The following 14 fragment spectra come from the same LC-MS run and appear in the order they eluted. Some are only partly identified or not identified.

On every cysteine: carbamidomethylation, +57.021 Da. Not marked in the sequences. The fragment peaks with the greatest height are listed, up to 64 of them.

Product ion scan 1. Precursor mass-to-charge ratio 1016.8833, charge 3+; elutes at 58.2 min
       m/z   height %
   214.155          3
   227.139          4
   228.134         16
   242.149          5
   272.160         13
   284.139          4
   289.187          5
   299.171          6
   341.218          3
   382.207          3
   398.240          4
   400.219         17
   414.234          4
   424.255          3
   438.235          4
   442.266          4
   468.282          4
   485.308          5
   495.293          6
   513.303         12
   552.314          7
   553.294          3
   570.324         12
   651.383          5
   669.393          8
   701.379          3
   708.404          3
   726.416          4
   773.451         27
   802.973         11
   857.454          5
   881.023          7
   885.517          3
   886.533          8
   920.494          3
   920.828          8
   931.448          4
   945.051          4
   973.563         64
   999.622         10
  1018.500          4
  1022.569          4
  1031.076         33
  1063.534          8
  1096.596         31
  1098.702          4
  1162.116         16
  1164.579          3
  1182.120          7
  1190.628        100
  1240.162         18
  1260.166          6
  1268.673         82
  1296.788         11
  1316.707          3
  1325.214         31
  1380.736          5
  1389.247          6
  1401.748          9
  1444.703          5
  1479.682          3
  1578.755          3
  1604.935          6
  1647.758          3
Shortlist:
1. TAVQLGVGMMN[Deamidated]GQRPPNPTVLLPSTLVTR, 99%
Protein's organism: Cupriavidus necator | Precursor neutral mass: 3047.628 Da | Residues the ladder does not order: T1-V3, P15-N17, P18-V20, P23-R29
Annotation:
214.155 internal QL-CO
228.134 internal VQ
242.149 internal QL
272.160 b3
299.171 internal AVQ
341.218 internal VQL
382.207 b4-H2O
398.240 internal VQLG
400.219 b4
485.308 a5
495.293 b5-H2O
513.303 b5
552.314 b6-H2O
553.294 b6-NH3
570.324 b6
651.383 b7-H2O
669.393 b7
708.404 b8-H2O
726.416 b8
773.451 y7
802.973 y15++
857.454 b9
881.023 y16++
886.533 y8
945.051 y17++
973.563 y18++
999.622 y9
1022.569 y19-NH3++
1031.076 y19++
1096.596 y20++
1162.116 y21++
1182.120 y22-NH3++
1190.628 y22++
1240.162 y23++
1260.166 y24-NH3++
1268.673 y24++
1296.788 y12
1316.707 y25-NH3++
1325.214 y25++
1380.736 y26-NH3++
1389.247 y26++
1444.703 b14
1604.935 y15

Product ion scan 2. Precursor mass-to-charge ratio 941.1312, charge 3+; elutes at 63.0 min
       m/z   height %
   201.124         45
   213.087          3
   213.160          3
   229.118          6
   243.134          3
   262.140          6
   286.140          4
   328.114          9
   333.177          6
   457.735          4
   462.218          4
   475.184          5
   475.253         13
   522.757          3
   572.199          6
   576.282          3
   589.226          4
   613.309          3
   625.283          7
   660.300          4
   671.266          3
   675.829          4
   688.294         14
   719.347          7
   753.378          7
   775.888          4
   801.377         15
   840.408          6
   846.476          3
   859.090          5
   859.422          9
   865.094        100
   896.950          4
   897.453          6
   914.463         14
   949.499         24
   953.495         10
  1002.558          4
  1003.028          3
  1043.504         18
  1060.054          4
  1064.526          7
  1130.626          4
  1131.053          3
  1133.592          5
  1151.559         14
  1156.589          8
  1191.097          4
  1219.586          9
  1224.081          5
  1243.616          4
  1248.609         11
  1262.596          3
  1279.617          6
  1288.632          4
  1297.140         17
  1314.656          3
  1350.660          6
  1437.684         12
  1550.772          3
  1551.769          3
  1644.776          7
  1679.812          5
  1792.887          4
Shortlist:
1. DIPN[Deamidated]DFNVIIEISAQSDPVKYEADK, 90%
Protein's organism: Cupriavidus necator | Precursor neutral mass: 2820.372 Da | Residues the ladder does not order: D1-I2, P18-V19, D24-K25
Annotation:
201.124 a2
213.087 internal PN[Deamidated]
213.160 internal VI
229.118 b2
243.134 internal IE
262.140 y2
328.114 internal PN[Deamidated]D
333.177 y3
462.218 y4
475.184 internal PN[Deamidated]DF
475.253 y8++
576.282 y10++
589.226 internal PN[Deamidated]DFN
625.283 y5
675.829 y12++
688.294 internal PN[Deamidated]DFNV
719.347 y13++
753.378 y6
775.888 y14++
840.408 y15++
865.094 y23+++
896.950 y16++
897.453 y16++ M+1
949.499 y8
953.495 y17++
1003.028 y18++
1060.054 y19++
1064.526 y9
1133.592 y20++
1151.559 y10
1191.097 y21++
1248.609 y22++
1262.596 y11-NH3
1279.617 y11
1288.632 y23-NH3++
1297.140 y23++
1350.660 y12
1437.684 y13
1550.772 y14
1551.769 y14 M+1
1679.812 y15
1792.887 y16

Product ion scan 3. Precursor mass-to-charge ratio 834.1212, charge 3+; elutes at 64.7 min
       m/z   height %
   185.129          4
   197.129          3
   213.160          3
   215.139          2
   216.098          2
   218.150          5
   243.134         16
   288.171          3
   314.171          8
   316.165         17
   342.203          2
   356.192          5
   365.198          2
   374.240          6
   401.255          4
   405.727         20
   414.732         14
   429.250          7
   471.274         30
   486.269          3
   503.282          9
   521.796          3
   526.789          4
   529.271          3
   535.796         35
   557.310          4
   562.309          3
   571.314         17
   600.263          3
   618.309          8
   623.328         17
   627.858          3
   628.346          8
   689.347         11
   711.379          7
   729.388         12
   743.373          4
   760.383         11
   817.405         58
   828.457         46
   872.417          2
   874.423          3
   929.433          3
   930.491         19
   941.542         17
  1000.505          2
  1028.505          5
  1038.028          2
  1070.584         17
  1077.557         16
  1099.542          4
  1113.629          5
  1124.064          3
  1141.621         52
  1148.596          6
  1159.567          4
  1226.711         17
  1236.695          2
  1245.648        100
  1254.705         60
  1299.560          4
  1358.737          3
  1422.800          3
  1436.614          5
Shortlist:
1. RLGSDVTVLEALPAFLGAADEGVAK with an M+1 precursor, 99%
Protein's organism: Cupriavidus necator | Precursor neutral mass: 2499.342 Da (M+1 peak) | Residues the ladder does not order: R1-D5, G22-V23, A24-K25
Annotation:
185.129 internal AL
213.160 internal VL
215.139 internal LE-CO
218.150 y2
243.134 internal LE
314.171 internal LEA
316.165 internal PAF
342.203 internal VLE
356.192 b7-H2O++
365.198 b7++
374.240 y4
405.727 b8-H2O++
414.732 b8++
429.250 internal LPAF
471.274 b9++
486.269 internal PAFLG
503.282 y5
526.789 b10-H2O++
529.271 b5
535.796 b10++
557.310 internal PAFLGA
562.309 b11-H2O++
571.314 b11++
618.309 y6
623.328 y13++
627.858 b12++
628.346 b6
689.347 y7
711.379 b7-H2O
729.388 b7
760.383 y8
817.405 y9
828.457 b8
930.491 y10
941.542 b9
1070.584 b10
1077.557 y11
1113.629 a11
1141.621 b11
1148.596 y12
1226.711 a12
1236.695 b12-H2O
1245.648 y13
1254.705 b12
1358.737 y14
1422.800 b14

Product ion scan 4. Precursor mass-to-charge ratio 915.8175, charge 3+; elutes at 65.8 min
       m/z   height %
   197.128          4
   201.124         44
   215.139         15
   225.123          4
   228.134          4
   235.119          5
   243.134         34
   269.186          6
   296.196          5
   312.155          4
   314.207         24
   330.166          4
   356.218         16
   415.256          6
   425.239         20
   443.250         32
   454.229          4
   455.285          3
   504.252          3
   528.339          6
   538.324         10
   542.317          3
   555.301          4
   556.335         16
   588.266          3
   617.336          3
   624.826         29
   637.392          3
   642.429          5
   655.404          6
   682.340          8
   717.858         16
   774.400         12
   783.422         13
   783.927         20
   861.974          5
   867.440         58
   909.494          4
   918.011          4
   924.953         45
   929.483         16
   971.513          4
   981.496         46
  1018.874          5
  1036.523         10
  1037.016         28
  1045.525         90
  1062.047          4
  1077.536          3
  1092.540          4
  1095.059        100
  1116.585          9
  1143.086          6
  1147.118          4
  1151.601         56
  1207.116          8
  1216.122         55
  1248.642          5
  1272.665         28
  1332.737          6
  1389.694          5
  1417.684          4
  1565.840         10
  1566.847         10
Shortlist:
1. SLLELVQLDWLADRYPSQLSGGQR with an M+1 precursor, 99%
Protein's organism: Cupriavidus necator | Precursor neutral mass: 2744.431 Da (M+1 peak) | Residues the ladder does not order: S1-L2, P16-Q18, S20-R24
Annotation:
201.124 b2
215.139 internal LE-CO
225.123 internal LE-H2O
228.134 internal VQ
243.134 internal LE
296.196 b3-H2O
314.207 b3
356.218 internal LLE
415.256 a4
425.239 b4-H2O
443.250 b4
455.285 internal LELV
504.252 y5
528.339 a5
538.324 b5-H2O
556.335 b5
617.336 y6
624.826 y11++
637.392 b6-H2O
655.404 b6
682.340 y12++
717.858 y13++
774.400 y14++
867.440 y15++
924.953 y16++
929.483 y9
981.496 y17++
1036.523 y18-H2O++
1037.016 y18-NH3++
1045.525 y18++
1092.540 y10
1095.059 y19++
1143.086 y20-NH3++
1151.601 y20++
1207.116 y21-H2O++
1216.122 y21++
1248.642 y11
1272.665 y22++
1417.684 y13-NH3

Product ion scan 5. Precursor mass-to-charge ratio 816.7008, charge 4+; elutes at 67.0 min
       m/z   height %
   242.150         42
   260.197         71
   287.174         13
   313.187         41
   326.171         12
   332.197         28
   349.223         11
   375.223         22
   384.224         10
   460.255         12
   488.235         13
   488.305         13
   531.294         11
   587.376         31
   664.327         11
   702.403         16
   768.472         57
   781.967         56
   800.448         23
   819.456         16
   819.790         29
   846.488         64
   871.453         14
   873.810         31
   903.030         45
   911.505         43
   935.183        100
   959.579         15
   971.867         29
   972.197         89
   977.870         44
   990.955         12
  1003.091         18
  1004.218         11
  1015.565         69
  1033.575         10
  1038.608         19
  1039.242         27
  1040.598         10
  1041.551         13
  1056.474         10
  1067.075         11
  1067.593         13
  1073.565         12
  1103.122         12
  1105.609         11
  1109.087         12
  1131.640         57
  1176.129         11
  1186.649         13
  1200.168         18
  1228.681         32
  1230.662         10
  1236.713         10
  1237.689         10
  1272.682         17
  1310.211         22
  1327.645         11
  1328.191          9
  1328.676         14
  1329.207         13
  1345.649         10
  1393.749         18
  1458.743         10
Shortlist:
1. FALQALYGHGEASLIEGIRPINPLDVLDLK with an M+1 precursor, 99%
Protein's organism: Cupriavidus necator | Precursor neutral mass: 3262.774 Da (M+1 peak) | Residues the ladder does not order: G17-R19, P20-N22, P23-L24, L29-K30
Annotation:
242.150 internal LQ
260.197 y2
313.187 internal ALQ
326.171 internal PLD
332.197 b3
375.223 y3
384.224 internal ALQA
460.255 b4
488.305 y4
531.294 b5
587.376 y5
664.327 b13-H2O++
702.403 y6
781.967 y14++
800.448 y22+++
819.456 y23+++
819.790 y23+++ M+1
846.488 y15++
873.810 y24+++
903.030 y16++
911.505 y25+++
935.183 y26+++
959.579 y17++
977.870 y27+++
1003.091 y18++
1015.565 y28+++
1038.608 y19++
1039.242 y29+++
1103.122 y20++
1131.640 y21++
1176.129 b22++
1200.168 y22++
1228.681 y23++
1236.713 y11
1272.682 b24-NH3++
1310.211 y24++
1327.645 b13-H2O
1345.649 b13
1393.749 y26-NH3++
1458.743 b14

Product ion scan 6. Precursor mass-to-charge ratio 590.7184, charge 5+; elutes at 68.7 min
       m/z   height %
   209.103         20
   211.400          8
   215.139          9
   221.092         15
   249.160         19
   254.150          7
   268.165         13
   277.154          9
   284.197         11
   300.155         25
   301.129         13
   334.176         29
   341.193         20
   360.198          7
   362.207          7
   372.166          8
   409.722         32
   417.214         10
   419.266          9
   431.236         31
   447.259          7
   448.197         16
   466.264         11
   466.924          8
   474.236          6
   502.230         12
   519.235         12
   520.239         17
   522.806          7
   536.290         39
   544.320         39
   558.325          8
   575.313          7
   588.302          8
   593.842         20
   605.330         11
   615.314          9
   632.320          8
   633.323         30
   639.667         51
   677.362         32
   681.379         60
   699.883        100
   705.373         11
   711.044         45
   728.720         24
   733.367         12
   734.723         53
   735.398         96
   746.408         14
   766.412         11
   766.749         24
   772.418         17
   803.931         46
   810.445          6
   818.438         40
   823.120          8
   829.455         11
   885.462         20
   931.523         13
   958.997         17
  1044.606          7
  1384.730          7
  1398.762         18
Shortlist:
1. ADLYGLLATLFYHAPDAALLHHIAANR with an M+2 precursor, 99%
Protein's organism: Cupriavidus necator | Precursor neutral mass: 2948.556 Da (M+2 peak) | Residues the ladder does not order: A1-L3, Y4-G5, P15-D16, A25-R27
Annotation:
209.103 internal HA
215.139 internal TL
221.092 internal YG
249.160 internal LY-CO
277.154 internal LY
284.197 internal GLL
300.155 b3
301.129 internal YH
334.176 internal LYG
341.193 y6++
360.198 y3
362.207 internal TLF
372.166 internal YHA
409.722 y7++
431.236 y4
447.259 internal LYGL
448.197 internal FYH
466.264 y8++
466.924 y13+++
502.230 b5-H2O
519.235 internal FYHA
520.239 b5
522.806 y9++
536.290 y15+++
544.320 y5
558.325 y10++
593.842 y11++
605.330 a6
615.314 b6-H2O
633.323 b6
639.667 y17+++
677.362 y18+++
681.379 y6
699.883 y13++
711.044 y19+++
734.723 y20+++
735.398 y14++
746.408 b7
772.418 y21+++
803.931 y15++
818.438 y7
885.462 y16++
931.523 y8
958.997 y17++
1044.606 y9
1398.762 y13

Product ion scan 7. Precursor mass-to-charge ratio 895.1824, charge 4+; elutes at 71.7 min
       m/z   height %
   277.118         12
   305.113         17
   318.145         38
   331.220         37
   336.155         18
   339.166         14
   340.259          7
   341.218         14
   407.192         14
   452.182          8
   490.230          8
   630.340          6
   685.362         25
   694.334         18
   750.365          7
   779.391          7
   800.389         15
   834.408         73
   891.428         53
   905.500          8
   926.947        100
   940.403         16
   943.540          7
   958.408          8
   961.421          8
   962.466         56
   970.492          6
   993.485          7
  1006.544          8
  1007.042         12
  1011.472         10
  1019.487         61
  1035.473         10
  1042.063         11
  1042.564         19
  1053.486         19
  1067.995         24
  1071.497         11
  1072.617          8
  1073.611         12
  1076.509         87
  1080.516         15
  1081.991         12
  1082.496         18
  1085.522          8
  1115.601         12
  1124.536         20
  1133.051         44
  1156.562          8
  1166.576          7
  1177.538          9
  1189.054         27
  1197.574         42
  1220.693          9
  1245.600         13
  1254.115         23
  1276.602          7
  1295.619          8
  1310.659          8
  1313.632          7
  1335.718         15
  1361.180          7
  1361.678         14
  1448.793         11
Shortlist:
1. ATYATSDFTLLELNNAANPAFNLFWAGW[Dioxidation]DRR, 45%
2. ATYATSDFTLLELNNAANPAFNLFW[Dioxidation]AGWDRR, 40%
Protein's organism: Achromobacter lyticus | Precursor neutral mass: 3576.700 Da
Annotation (best match):
318.145 b3-H2O
331.220 y2
336.155 b3
407.192 b4
490.230 b5-H2O
750.365 y11++
834.408 y13++
891.428 y14++
926.947 y15++
940.403 b9-H2O
958.408 b9
961.421 y7-NH3
962.466 y16++
1019.487 y17++
1053.486 b10-H2O
1067.995 y18-NH3++
1071.497 b10
1076.509 y18++
1124.536 y19-NH3++
1133.051 y19++
1166.576 b11-H2O
1189.054 y20-NH3++
1197.574 y20++
1245.600 y21-NH3++
1254.115 y21++
1295.619 b12-H2O
1310.659 y22++
1313.632 b12
1361.180 y23++
1361.678 y23++ M+1

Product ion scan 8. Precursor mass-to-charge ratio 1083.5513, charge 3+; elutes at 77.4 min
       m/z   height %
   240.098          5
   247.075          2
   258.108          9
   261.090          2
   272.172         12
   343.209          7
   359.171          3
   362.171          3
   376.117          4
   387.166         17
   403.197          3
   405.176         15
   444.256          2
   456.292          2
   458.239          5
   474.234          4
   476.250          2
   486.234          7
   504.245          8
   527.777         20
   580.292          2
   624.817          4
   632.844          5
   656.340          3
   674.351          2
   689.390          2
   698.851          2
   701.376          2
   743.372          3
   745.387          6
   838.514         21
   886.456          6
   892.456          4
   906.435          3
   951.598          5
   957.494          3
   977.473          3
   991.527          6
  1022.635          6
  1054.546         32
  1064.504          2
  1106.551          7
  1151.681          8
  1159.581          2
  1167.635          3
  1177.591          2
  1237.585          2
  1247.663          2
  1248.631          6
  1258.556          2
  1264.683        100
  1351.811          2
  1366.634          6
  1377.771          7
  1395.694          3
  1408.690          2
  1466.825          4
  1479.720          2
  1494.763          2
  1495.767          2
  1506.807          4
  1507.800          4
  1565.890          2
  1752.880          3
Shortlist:
1. EQFVPAAYASLAFVDMEIPLPAGQNMLAPR with an M+2 precursor, 99%
Precursor neutral mass: 3247.632 Da (M+2 peak) | Residues the ladder does not order: E1-Q2, P5-A7, D15-M16, G23-Q24, N25-M26, P29-R30
Annotation:
240.098 b2-H2O
247.075 internal DM
258.108 b2
261.090 internal ME
272.172 y2
343.209 y3
362.171 internal FVD
376.117 internal DME
387.166 b3-H2O
403.197 internal PAAY
405.176 b3
456.292 y4
474.234 internal PAAYA
476.250 a4
486.234 b4-H2O
504.245 b4
527.777 y10++
632.844 y12++
689.390 y13++
701.376 y6
743.372 b7
886.456 y8
906.435 b8
957.494 y9
977.473 b9
1054.546 y10
1064.504 b10
1159.581 b11-H2O
1167.635 y11
1177.591 b11
1247.663 y12-NH3
1248.631 b12
1264.683 y12
1377.771 y13
1395.694 b13
1494.763 b14
1495.767 b14 M+1
1506.807 y14
1507.800 y14 M+1
1752.880 y16

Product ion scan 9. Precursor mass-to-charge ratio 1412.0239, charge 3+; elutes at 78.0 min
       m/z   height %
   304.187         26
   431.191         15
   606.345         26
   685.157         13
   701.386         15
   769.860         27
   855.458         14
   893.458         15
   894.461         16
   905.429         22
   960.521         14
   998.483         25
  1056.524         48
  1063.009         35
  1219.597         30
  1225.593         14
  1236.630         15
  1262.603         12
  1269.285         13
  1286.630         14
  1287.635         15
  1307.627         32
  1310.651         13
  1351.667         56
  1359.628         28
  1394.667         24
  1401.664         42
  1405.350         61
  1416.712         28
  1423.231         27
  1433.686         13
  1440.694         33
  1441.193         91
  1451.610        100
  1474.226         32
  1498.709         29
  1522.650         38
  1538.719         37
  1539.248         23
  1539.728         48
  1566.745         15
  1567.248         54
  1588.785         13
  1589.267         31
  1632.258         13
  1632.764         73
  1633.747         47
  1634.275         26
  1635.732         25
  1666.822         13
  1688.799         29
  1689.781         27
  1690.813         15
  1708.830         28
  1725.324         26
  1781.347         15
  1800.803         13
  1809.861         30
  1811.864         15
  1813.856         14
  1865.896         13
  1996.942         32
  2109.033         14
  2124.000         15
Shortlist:
1. LLSDQLNAIMHDPAFQALEGAWTGLHDMVYGTETGTSLK with an M+3 precursor, 90%
Protein's organism: Cupriavidus necator | Precursor neutral mass: 4233.050 Da (M+3 peak) | Residues the ladder does not order: L1-L6, N7-A8, P13-F15, Q16-A17, L18-E19, G20-A21, G24-L25, M28-V29, G31-E33, T34-K39
Annotation:
431.191 internal DPAF
606.345 y6
769.860 y14++
855.458 b8
893.458 y9
894.461 y9 M+1
905.429 y17++
998.483 y18++
1056.524 y10
1219.597 b11-NH3
1236.630 b11
1286.630 y12
1287.635 y12 M+1
1351.667 b12
1401.664 y13
1405.350 precursor-NH3+++
1440.694 y27++
1441.193 y27++ M+1
1538.719 y14
1539.728 y14 M+1
1566.745 y29++
1567.248 y29++ M+1
1632.258 y30++
1632.764 y30++ M+1
1666.822 b15
1688.799 y31++
1689.781 b31-NH3++
1690.813 y16-H2O
1708.830 y16
1781.347 y33++
1809.861 y17
1865.896 b17
2124.000 y20

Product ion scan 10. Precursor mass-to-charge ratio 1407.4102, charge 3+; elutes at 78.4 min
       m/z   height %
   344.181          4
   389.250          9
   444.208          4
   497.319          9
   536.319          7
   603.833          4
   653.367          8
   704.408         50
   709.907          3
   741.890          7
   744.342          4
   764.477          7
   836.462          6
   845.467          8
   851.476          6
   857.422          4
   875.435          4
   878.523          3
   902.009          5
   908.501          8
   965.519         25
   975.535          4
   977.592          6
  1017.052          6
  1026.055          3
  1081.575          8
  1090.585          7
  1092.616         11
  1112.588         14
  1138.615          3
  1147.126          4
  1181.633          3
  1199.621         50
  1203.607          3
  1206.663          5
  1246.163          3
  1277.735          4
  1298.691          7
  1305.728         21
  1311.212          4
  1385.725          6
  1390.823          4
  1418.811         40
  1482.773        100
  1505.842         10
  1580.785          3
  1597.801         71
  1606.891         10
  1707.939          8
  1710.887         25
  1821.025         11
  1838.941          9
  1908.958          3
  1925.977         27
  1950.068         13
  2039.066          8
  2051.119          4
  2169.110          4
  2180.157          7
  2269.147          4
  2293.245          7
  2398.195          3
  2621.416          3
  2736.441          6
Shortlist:
1. LNIRPAVNVDNVISTTLETEISQIDPSVSFGGFPAFLTR with an M+2 precursor, 99%
Precursor neutral mass: 4219.209 Da (M+2 peak) | Residues the ladder does not order: L1-R4, P5-V7, P34-A35, L37-R39
Annotation:
344.181 internal TLE
389.250 y3
444.208 internal SQID
497.319 b4
536.319 y4
603.833 b11++
653.367 b12++
704.408 y6
709.907 b13++
741.890 y14++
764.477 b7
845.467 b16-H2O++
851.476 y7
878.523 b8
902.009 b17-H2O++
908.501 y8
965.519 y9
975.535 b18++
977.592 b9
1017.052 b19-H2O++
1026.055 b19++
1081.575 b20-H2O++
1090.585 b20++
1092.616 b10
1112.588 y10
1138.615 b21-NH3++
1147.126 b21++
1199.621 y11
1206.663 b11
1246.163 b23-NH3++
1277.735 a12
1298.691 y12
1305.728 b12
1311.212 b24++
1385.725 y13
1390.823 a13
1418.811 b13
1482.773 y14
1505.842 b14
1580.785 y15-NH3
1597.801 y15
1606.891 b15
1707.939 b16
1710.887 y16
1821.025 b17
1838.941 y17
1908.958 y18-NH3
1925.977 y18
1950.068 b18
2039.066 y19
2051.119 b19
2180.157 b20
2269.147 y21
2293.245 b21
2398.195 y22
2621.416 b24
2736.441 b25

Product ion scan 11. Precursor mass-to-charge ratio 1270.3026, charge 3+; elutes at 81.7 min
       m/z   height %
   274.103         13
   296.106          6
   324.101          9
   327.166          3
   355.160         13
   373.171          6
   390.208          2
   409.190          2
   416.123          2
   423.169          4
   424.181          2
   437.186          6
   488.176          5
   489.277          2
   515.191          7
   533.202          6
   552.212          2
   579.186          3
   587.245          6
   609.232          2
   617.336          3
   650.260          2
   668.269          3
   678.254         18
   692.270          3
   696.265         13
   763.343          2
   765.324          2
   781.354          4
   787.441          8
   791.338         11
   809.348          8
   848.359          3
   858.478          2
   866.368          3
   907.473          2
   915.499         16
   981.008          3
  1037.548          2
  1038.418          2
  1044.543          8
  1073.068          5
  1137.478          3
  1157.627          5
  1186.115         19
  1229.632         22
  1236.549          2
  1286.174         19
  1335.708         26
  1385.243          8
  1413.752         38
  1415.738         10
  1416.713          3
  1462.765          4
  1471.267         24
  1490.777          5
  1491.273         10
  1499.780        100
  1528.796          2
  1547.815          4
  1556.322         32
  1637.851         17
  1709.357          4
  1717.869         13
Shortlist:
1. DGTVCYIGN[Deamidated]GVVLSPEALFREIEELEGAGLQVQSR with an M+2 precursor, 90%
Protein's organism: Cupriavidus necator | Precursor neutral mass: 3807.886 Da (M+2 peak) | Residues the ladder does not order: D1-T3, P15-E16, R20-E21, I22-E24, G29-L30, Q33-R35
Annotation:
274.103 b3
296.106 internal CY-CO
324.101 internal CY
355.160 b4-H2O
373.171 b4
390.208 y3
423.169 internal VCY
437.186 internal CYI
489.277 y4
515.191 b5-H2O
533.202 b5
617.336 y5
668.269 a6
678.254 b6-H2O
696.265 b6
781.354 a7
787.441 y7
791.338 b7-H2O
809.348 b7
848.359 b8-H2O
858.478 y8
866.368 b8
907.473 y16++
915.499 y9
981.008 y17++
1037.548 y18++
1038.418 b10
1044.543 y10
1073.068 y19++
1137.478 b11
1157.627 y11
1186.115 y21++
1229.632 y22++
1236.549 b12
1286.174 y23++
1335.708 y24++
1385.243 y25++
1413.752 y26++
1462.765 y27-NH3++
1471.267 y27++
1490.777 y28-H2O++
1491.273 y28-NH3++
1499.780 y28++
1528.796 y14
1547.815 y29-NH3++
1556.322 y29++
1637.851 y30++
1709.357 b32++
1717.869 y31++

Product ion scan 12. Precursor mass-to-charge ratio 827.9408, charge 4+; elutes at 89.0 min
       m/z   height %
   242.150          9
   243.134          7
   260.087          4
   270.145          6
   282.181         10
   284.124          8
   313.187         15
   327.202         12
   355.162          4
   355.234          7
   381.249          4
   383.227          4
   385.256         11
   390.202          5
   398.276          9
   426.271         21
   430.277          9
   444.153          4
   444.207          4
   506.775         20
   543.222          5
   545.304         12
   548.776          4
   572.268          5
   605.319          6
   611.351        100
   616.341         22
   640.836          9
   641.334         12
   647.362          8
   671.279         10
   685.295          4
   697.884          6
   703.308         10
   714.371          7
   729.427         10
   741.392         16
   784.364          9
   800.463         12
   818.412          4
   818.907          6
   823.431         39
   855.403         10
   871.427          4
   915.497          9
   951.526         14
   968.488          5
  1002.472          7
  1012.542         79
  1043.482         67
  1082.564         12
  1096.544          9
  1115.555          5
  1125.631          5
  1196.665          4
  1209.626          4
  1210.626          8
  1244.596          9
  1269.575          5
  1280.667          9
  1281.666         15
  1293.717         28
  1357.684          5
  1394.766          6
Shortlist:
1. VAAALPGCEVQLAFLELMTPALPDALADLAAR with an M+1 precursor, 99%
Protein's organism: Cupriavidus necator | Precursor neutral mass: 3307.734 Da (M+1 peak) | Residues the ladder does not order: V1-A3, P6-V10, F14-M18, L29-R32
Annotation:
242.150 b3
243.134 internal LE
270.145 internal TPA
282.181 internal ALP
284.124 internal PDA
313.187 b4
327.202 internal AAAL
383.227 internal TPAL
390.202 internal FLE
398.276 a5
426.271 b5
430.277 y4
444.153 internal PGCE
506.775 y10++
543.222 internal PGCEV
545.304 y5
616.341 y6
647.362 y13++
671.279 internal PGCEVQ
697.884 y14++
729.427 y7
800.463 y8
823.431 precursor-NH3++++
915.497 y9
968.488 b10
1012.542 y10
1096.544 b11
1125.631 y11
1196.665 y12
1209.626 b12
1210.626 b12 M+1
1280.667 b13
1281.666 b13 M+1
1293.717 y13
1394.766 y14

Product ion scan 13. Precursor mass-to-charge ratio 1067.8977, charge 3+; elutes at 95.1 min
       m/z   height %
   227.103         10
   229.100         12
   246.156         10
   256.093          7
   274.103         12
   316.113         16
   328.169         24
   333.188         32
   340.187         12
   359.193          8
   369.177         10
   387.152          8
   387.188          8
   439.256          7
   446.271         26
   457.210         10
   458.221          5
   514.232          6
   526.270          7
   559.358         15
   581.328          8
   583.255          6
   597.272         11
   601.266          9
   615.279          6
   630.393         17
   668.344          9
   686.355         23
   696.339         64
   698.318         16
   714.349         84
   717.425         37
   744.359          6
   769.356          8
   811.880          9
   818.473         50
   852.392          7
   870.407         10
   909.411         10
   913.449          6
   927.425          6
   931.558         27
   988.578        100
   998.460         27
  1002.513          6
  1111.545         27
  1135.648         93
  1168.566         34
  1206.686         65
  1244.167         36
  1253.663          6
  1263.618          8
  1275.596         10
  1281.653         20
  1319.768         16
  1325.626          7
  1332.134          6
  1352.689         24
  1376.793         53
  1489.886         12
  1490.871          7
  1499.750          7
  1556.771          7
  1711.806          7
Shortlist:
1. EGSLPMVPPTVMGDATGALGLAFGITSAILSAR with an M+1 precursor, 99%
Protein's organism: Cupriavidus necator | Precursor neutral mass: 3200.671 Da (M+1 peak) | Residues the ladder does not order: E1-S3, P5-M6, P8-A18, A32-R33
Annotation:
229.100 internal PM
246.156 y2
256.093 b3-H2O
274.103 b3
328.169 internal PMV
333.188 y3
359.193 a4
369.177 b4-H2O
387.188 b4
446.271 y4
526.270 internal PPTVM
559.358 y5
597.272 b6-H2O
601.266 internal PTVMGD
615.279 b6
630.393 y6
686.355 a7
696.339 b7-H2O
714.349 b7
717.425 y7
818.473 y8
931.558 y9
988.578 y10
1135.648 y11
1206.686 y12
1244.167 y26++
1319.768 y13
1376.793 y14
1489.886 y15
1711.806 b18

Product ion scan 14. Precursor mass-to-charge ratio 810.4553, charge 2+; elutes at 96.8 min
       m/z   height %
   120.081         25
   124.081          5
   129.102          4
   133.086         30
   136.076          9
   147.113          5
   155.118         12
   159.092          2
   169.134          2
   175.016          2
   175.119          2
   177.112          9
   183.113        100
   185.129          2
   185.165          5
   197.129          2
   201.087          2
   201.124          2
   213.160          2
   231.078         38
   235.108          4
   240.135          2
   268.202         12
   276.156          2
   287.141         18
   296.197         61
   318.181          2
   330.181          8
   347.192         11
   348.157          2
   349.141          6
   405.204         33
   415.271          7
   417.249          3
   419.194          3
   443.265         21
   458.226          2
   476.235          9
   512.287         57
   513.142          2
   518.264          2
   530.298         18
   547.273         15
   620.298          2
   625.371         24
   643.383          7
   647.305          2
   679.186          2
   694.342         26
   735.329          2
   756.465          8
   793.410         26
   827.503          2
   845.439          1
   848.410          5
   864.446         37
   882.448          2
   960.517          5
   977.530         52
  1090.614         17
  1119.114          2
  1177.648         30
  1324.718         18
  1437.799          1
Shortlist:
1. [Delta:H(2)C(2)]-VGIFSILAVFAEAEK, 90%
Protein's organism: Cupriavidus necator | Precursor neutral mass: 1618.896 Da | Residues the ladder does not order: V1-G2
Annotation:
120.081 immonium F
129.102 y1-H2O
147.113 y1
155.118 a2
183.113 b2
185.129 internal LA
201.087 internal AE
201.124 internal SI
235.108 internal FS
268.202 a3
276.156 y2
296.197 b3
318.181 internal GIF
347.192 y3
348.157 internal FAE
415.271 a4
419.194 internal FAEA
443.265 b4
458.226 y4-H2O
476.235 y4
512.287 b5-H2O
530.298 b5
547.273 y5
625.371 b6-H2O
643.383 b6
694.342 y6
756.465 b7
793.410 y7
827.503 b8
864.446 y8
977.530 y9
1090.614 y10
1177.648 y11
1324.718 y12
1437.799 y13

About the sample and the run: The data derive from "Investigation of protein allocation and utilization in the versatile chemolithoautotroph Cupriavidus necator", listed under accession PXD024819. The sample was taken from Cupriavidus necator H16. The sample: strain: H16 (DSM 428); genome: GCA_000009285.2; material: whole cells; setting: chemostat steady state; medium: minimal medium, ammonium limitation (fructose carbon source); dilution rate: 0.20 per hour. The digestion used trypsin. Instrument: Q Exactive HF, HCD.